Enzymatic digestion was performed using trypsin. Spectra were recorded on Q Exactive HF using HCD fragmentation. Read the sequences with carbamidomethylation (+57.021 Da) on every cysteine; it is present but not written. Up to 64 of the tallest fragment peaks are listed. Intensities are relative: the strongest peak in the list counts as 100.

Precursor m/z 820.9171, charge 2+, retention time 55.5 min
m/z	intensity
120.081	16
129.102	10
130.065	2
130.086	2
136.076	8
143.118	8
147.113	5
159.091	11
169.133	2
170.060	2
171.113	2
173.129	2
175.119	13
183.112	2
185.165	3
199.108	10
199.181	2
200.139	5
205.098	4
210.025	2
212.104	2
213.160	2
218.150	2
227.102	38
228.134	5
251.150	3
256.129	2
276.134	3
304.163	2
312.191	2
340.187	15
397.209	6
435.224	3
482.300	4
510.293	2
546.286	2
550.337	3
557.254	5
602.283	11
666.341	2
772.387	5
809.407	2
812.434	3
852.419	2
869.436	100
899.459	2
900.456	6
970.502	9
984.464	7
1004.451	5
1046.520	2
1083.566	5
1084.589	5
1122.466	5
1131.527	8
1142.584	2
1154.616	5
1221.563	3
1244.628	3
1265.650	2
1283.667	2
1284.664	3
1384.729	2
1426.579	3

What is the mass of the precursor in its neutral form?
Neutral mass = 2 × (m/z − 1.00728) = 1639.820 Da.

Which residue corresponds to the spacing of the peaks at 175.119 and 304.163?
The peaks are 129.044 apart, matching glutamate (E) with residue mass 129.043.

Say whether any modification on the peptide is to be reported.
Negative.

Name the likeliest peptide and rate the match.
GLPEIFDPPEELER 0.99

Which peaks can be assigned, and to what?
| m/z | ion |
|---|---|
| 175.119 | y_1 |
| 304.163 | y_2 |
| 546.286 | y_4 |
| 435.224 | y_7++ |
| 984.464 | y_8 |
| 1131.527 | y_9 |
| 1244.628 | y_10 |
| 171.113 | b_2 |
| 397.209 | b_4 |
| 510.293 | b_5 |
| 772.387 | b_7 |
| 869.436 | b_8 |
| 852.419 | y_7-NH3 |
| 143.118 | a_2 |
| 482.300 | a_5 |
| 199.108 | int PE-CO |
| 227.102 | int PE |
| 340.187 | int LPE |
| 602.283 | int PEIFD |
| 120.081 | imm. F |